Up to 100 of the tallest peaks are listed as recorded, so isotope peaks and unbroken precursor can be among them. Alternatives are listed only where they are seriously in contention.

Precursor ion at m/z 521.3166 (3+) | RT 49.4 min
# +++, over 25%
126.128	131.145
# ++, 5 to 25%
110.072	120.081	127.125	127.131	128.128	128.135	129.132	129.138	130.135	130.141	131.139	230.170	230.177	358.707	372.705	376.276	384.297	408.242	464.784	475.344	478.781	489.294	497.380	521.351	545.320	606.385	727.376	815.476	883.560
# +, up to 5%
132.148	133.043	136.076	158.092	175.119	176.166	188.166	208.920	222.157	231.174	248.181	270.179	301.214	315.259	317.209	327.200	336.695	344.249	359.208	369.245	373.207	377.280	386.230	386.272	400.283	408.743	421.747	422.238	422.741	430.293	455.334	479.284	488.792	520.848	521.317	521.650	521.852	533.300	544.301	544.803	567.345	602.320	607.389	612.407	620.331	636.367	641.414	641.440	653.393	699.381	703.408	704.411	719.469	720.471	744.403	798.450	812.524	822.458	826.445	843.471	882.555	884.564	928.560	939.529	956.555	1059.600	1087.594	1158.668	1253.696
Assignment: [TMT6plex]-RPTC[Carbamidomethyl]VIMVK[TMT6plex]
Posterior probability: 0.99
Mods: a TMT 6/10/11-plex tag on the N-terminus, carbamidomethylation on C4 and a TMT 6/10/11-plex tag on K9
Chemical formula: C63[13C]8H126N16[15N]2O16S2
Share of listed intensity explained: 66%
Backbone bonds with an ion: 6 of 8
Protein match: H/ACA ribonucleoprotein complex subunit 2 (NHP2, Q9NX24)
Residues: 122-130
Organism: Homo sapiens
Order not fixed by the main ion series: P2-C4
Fragment ions:
ion	m/z
y1 +K[TMT6plex]	376.276
y2 +V	475.344
y3 +M	606.385
y4 +I	719.469
b1 +[TMT6plex]-R	386.272
b4 +PTC[Carbamidomethyl]	744.403
b4^2+	372.705
b5 +V	843.471
b5^2+	422.238
b6 +I	956.555
b6^2+	478.781
b7 +M	1087.594
b7^2+	544.301
y8-H2O	1158.668
b3-NH3	567.345
b4-NH3	727.376
b5-NH3	826.445
b6-NH3	939.529
a2	455.334
a5	815.476
a6	928.560
a7	1059.600
precursor^3+	521.317
immonium C(cam)	133.043
whole tag	230.170
reporter	126.128
reporter	127.125
reporter	127.131
reporter	128.128
reporter	128.135
reporter	129.132
reporter	129.138
reporter	130.135
reporter	130.141
reporter	131.139
reporter	131.145
reporter M+1	132.148
whole tag M+1	231.174
b4^2+ M+1	373.207
y1 M+1	377.280
b5^2+ M+1	422.741
b6^2+ M+1	479.284
precursor^3+ M+1	521.650
b7^2+ M+1	544.803
y3 M+1	607.389
y4 M+1	720.471

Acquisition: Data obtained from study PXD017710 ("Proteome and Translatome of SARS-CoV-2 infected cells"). Species of origin: Homo sapiens. Conditions of this sample: run type: fraction series; material: cells; fraction: 8. Digestion enzyme: trypsin. MS instrument: Q Exactive HF | fragmentation: HCD.